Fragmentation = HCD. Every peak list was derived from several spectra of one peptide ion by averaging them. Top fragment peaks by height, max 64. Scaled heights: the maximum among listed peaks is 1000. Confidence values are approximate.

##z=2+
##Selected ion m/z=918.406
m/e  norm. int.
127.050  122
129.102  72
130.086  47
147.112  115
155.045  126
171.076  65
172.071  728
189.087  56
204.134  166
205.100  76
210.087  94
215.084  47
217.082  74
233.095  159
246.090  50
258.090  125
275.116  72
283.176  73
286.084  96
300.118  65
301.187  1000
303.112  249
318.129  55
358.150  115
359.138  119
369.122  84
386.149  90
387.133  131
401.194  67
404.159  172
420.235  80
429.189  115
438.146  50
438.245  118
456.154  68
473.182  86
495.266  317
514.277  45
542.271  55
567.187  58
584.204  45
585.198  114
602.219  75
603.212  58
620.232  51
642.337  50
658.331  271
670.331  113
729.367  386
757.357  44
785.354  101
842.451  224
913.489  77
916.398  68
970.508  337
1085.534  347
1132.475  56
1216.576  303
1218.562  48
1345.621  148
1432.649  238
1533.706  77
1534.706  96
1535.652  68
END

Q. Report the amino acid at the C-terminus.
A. Lysine [K].

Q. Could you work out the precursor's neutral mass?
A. First m/z − 1.00728, then × 2: 1834.797 Da.

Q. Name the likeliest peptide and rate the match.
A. GNMTSEMDGAIAYGHPGK
Est. probability: 99%

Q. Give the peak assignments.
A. 147.112 -> y1, 204.134 -> y2, 301.187 -> y3, 438.245 -> y4, 495.266 -> y5, 658.331 -> y6, 729.367 -> y7, 842.451 -> y8, 913.489 -> y9, 970.508 -> y10, 1085.534 -> y11, 1216.576 -> y12, 1345.621 -> y13, 1432.649 -> y14, 1533.706 -> y15, 172.071 -> b2, 303.112 -> b3, 404.159 -> b4, 620.232 -> b6, 129.102 -> y1-H2O, 130.086 -> y1-NH3, 283.176 -> y3-H2O, 420.235 -> y4-H2O, 155.045 -> b2-NH3, 286.084 -> b3-NH3, 386.149 -> b4-H2O, 387.133 -> b4-NH3, 473.182 -> b5-H2O, 602.219 -> b6-H2O, 603.212 -> b6-NH3, 275.116 -> a3, 171.076 -> TS-H2O internal, 189.087 -> TS internal, 205.100 -> MT-CO internal, 215.084 -> MT-H2O internal, 217.082 -> SE internal, 233.095 -> MT internal, 246.090 -> NM internal, 300.118 -> TSE-H2O internal, 318.129 -> TSE internal, 358.150 -> YGH internal, 429.189 -> AYGH internal, 1534.706 -> y15 isotope

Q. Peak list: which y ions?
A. y1, y2, y3, y4, y5, y6, y7, y8, y9, y10, y11, y12, y13, y14 and y15.